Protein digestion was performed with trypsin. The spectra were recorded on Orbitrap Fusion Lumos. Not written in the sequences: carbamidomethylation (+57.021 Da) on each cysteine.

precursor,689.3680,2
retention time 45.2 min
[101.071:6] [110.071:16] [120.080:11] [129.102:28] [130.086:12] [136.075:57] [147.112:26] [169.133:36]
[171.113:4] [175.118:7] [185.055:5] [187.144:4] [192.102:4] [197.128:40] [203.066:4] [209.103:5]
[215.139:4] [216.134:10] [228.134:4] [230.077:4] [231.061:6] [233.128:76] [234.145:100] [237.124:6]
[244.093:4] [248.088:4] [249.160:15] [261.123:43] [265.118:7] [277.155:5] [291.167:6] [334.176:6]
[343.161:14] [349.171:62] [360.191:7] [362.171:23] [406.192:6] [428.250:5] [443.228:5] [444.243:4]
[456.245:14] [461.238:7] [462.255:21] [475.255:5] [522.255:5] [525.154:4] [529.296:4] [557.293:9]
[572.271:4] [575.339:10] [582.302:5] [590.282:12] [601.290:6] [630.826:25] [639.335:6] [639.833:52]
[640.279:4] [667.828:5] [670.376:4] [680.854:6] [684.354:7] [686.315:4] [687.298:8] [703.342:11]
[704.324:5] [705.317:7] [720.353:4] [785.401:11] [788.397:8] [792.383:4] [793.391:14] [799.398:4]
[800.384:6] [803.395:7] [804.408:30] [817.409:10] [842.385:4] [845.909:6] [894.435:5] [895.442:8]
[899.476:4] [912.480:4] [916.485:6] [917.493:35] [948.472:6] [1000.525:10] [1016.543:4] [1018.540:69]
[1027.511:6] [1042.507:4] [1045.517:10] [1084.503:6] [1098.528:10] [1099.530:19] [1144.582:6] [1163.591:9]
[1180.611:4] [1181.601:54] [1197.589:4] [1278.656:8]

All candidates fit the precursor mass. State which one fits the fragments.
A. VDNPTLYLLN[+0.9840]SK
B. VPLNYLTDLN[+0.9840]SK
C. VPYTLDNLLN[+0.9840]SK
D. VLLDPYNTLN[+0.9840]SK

C. In terms of matched b and y ions, the counts are 10 for A, 10 for B, 16 for C and 8 for D.

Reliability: near certain, 99%
Identified fragments: y1-H2O (129.102), y1-NH3 (130.086), imm(Y) (136.075), y1 (147.112), a2 (169.133), N[+0.9840]S-H2O internal (185.055), TL-CO internal (187.144), b2 (197.128), N[+0.9840]S internal (203.066), TL internal (215.139), y2-H2O (216.134), NL internal (228.134), DN internal (230.077), PY-CO internal (233.128), y2 (234.145), YT-CO internal (237.124), PY internal (261.123), YT internal (265.118), LDN internal (343.161), y3 (349.171), b3 (360.191), PYT internal (362.171), b4-H2O (443.228), y4-H2O (444.243), LDNL internal (456.245), b4 (461.238), y4 (462.255), PYTL internal (475.255), y5 (575.339), y10-H2O^2 (582.302), PYTLD internal (590.282), y11-H2O^2 (630.826), y11^2 (639.833), prec-NH3^2 (680.854), PYTLDN internal (704.324), b7 (803.395), y7 (804.408), y8-H2O (899.476), y8 (917.493), y9-H2O (1000.525), y9 (1018.540), b10 (1144.582), y10-H2O (1163.591), y10 (1181.601), y11 (1278.656)